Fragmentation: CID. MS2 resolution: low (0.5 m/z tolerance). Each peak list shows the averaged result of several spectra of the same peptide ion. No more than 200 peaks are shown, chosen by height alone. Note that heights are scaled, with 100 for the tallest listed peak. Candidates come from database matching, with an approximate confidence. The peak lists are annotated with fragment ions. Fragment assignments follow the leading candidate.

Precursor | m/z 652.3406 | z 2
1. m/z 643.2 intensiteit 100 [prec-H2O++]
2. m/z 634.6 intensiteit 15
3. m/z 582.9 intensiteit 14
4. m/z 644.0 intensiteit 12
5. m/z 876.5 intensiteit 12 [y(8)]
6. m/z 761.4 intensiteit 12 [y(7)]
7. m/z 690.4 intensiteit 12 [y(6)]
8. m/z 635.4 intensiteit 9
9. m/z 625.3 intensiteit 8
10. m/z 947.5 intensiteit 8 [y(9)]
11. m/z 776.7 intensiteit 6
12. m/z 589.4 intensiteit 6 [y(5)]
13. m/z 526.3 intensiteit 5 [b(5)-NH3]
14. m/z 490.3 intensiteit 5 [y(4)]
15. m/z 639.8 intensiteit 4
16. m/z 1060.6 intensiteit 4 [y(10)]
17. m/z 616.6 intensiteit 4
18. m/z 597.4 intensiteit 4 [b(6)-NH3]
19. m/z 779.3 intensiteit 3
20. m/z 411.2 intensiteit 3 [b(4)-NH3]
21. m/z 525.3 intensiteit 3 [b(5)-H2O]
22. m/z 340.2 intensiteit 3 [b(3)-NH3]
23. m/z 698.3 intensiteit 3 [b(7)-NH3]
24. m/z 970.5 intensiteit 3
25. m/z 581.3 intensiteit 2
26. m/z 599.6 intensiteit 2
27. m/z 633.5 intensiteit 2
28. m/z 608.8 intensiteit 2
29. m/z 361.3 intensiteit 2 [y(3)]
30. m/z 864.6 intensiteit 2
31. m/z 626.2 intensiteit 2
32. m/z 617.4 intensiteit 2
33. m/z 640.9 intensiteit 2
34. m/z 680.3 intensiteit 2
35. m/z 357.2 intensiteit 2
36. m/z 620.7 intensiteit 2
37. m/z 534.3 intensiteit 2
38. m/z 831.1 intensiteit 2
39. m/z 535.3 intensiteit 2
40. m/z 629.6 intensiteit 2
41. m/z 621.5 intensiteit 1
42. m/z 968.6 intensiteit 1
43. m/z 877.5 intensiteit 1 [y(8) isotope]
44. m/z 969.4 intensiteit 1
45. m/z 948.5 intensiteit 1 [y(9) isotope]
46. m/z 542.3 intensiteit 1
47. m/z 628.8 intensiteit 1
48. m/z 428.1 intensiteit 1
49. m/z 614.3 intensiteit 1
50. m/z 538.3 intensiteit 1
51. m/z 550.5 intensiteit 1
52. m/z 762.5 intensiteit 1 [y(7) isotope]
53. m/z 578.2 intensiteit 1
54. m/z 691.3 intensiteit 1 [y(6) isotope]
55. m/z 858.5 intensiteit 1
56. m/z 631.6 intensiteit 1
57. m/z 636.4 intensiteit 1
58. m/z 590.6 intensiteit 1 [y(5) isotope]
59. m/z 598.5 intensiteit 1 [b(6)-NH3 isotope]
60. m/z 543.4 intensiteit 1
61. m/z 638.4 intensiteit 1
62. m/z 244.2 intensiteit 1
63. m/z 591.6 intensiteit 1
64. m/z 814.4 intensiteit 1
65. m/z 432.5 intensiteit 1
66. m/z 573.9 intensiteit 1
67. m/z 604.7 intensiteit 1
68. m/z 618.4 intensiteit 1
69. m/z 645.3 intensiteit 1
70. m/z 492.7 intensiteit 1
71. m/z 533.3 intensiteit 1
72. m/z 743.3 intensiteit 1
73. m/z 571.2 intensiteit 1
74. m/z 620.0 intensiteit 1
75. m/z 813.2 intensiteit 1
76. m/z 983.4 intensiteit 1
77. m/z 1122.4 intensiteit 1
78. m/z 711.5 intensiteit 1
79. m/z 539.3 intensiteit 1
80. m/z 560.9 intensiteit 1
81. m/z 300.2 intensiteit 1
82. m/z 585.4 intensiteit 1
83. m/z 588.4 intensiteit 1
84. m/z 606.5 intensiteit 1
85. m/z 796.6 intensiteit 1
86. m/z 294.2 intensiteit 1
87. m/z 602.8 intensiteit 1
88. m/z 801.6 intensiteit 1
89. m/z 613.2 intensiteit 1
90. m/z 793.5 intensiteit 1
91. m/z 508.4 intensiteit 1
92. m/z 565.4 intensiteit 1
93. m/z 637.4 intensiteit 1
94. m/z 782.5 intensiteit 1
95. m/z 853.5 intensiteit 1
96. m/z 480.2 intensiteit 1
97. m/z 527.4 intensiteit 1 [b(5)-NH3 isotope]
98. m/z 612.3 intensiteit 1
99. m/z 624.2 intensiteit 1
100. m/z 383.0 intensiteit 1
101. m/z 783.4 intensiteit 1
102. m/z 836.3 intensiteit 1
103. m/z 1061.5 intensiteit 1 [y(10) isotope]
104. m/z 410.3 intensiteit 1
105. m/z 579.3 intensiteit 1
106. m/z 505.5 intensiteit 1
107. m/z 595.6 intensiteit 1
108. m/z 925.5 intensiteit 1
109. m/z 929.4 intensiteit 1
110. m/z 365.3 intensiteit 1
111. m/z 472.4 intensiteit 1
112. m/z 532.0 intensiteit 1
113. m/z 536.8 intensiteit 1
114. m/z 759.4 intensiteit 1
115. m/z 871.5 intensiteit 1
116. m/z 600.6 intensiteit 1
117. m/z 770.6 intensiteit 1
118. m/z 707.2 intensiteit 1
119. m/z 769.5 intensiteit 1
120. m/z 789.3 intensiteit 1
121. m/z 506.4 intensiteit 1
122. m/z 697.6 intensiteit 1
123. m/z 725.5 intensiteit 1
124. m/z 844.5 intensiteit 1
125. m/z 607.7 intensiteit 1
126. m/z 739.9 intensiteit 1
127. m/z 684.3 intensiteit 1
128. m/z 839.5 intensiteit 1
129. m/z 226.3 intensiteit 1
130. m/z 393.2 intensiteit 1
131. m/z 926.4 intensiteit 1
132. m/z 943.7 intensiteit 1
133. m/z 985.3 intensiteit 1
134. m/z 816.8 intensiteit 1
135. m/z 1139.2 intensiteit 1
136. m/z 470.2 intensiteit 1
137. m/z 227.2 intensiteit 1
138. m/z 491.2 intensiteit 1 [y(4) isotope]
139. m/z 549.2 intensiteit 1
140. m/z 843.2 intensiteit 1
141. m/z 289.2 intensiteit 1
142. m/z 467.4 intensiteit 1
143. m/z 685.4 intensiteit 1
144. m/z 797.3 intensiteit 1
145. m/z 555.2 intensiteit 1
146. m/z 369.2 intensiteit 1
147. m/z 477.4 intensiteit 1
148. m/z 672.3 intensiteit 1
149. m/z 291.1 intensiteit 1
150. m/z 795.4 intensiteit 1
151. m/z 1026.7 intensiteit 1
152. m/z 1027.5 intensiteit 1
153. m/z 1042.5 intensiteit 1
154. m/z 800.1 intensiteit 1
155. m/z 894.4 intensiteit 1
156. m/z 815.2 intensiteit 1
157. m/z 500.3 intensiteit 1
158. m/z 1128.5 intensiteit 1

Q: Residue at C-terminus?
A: Lysine, written K.

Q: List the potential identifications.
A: QDLADATVETLK
Certainty: 99%

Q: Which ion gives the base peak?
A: At m/z 643.2: prec-H2O++, corresponding to the whole peptide after loss of water.

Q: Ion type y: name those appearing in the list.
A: y3, y4, y5, y6, y7, y8, y9 and y10.